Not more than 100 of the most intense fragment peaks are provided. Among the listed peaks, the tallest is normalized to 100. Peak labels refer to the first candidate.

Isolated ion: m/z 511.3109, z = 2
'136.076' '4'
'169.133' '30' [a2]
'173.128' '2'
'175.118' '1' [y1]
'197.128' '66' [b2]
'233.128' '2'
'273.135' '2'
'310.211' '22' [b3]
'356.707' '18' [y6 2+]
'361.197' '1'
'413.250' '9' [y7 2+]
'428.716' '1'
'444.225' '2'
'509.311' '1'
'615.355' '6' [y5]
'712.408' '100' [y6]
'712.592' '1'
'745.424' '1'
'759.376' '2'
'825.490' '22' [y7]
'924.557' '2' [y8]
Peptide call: PVLPNVLNR (0.50) / PVLNPVLNR (0.25) / something unlisted (0.25)

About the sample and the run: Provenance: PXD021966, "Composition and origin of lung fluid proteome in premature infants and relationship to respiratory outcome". organism=Homo sapiens. Recorded for this sample: material: tracheal aspirate; clinical group: intubated premature infant with lung injury. Digestion of the proteins employed trypsin. Fragment spectra were generated by HCD and measured on Q Exactive.